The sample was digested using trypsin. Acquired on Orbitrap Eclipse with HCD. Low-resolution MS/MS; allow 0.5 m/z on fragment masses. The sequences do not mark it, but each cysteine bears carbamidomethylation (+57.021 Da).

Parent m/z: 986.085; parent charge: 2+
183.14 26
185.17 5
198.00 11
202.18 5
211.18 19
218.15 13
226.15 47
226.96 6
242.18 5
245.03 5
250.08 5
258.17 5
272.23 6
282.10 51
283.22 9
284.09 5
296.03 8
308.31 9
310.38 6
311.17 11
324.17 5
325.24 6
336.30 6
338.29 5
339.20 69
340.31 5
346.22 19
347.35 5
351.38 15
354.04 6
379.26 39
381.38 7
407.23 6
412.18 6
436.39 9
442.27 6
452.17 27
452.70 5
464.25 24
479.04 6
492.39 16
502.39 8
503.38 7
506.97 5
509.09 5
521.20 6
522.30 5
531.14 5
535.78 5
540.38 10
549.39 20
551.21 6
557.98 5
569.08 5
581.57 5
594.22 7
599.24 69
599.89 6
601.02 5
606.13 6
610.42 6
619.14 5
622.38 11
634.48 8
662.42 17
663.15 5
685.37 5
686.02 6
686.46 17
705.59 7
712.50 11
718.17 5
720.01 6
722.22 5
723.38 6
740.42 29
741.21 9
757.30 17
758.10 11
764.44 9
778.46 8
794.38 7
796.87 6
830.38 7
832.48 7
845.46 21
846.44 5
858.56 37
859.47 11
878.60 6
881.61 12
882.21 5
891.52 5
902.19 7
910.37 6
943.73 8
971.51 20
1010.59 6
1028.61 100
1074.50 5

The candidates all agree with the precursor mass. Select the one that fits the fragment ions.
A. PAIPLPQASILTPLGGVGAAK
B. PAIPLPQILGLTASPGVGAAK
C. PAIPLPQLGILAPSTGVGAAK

B = PAIPLPQILGLTASPGVGAAK. The number of matched b and y ions is 10 for A, 18 for B and 13 for C.

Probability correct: 99%
Fragment annotation: 218.15: y2 | 272.23: y3-NH3 | 282.10: b3 | 346.22: y4 | 351.38: a4 | 379.26: b4 | 464.25: a5 | 492.39: b5 | 502.39: y6 | 599.24: y7 | 686.46: y8 | 740.42: y9-NH3 or y16^2 | 757.30: y9 | 830.38: b8 | 845.46: y18^2 | 858.56: y10 | 859.47: y10 13C | 943.73: b9 | 971.51: y11 | 1010.59: y12-H2O | 1028.61: y12